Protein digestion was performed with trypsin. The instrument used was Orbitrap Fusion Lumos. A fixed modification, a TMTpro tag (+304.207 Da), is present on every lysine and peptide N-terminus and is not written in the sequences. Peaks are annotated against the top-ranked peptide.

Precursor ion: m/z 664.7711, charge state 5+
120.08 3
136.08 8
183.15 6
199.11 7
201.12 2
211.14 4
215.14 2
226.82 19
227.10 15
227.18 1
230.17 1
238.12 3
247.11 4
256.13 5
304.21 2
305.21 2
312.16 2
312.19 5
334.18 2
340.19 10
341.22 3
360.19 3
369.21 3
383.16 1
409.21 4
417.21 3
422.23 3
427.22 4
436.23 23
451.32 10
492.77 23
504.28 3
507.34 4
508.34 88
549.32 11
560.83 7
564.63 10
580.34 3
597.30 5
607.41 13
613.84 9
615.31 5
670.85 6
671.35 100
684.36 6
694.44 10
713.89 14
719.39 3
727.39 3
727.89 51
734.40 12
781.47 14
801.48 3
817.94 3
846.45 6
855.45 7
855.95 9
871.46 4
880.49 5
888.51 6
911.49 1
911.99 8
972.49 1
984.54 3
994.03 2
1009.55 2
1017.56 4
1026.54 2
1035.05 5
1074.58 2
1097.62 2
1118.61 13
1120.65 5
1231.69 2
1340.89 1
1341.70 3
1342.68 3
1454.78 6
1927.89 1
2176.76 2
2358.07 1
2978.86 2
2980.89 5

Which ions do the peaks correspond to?
imm. Y: 136.08
int(IP-CO): 183.15
int(PT): 199.11
int(IS): 201.12
int(IP): 211.14
int(TI): 215.14
int(PE): 227.10
int(LI): 227.18
int(PTG-H2O): 238.12
int(PTG): 256.13
y3++: 304.21
tag ion: 305.21
int(IPT): 312.19
int(GIY): 334.18
int(IPE): 340.19
int(IPTG): 369.21
int(DIPT): 427.22
b6++: 436.23
y1: 451.32
b7++: 492.77
y2: 508.34
b8++: 549.32
y8++: 560.83
y3: 607.41
b9++: 613.84
b10++: 671.35
y4: 694.44
b11++: 727.89
b5: 734.40
y5: 781.47
b13-H2O++: 817.94
b14-H2O++: 846.45
b14++: 855.45
b14++ iso1: 855.95
b6: 871.46
b15++: 911.99
b7: 984.54
b17-H2O++: 1035.05
b8: 1097.62
y8: 1120.65
b10: 1341.70
b11: 1454.78

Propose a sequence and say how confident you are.
GEATAHLIEDIPTGIYTIPEISSVGK
Conf.: 99%

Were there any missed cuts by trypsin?
Zero.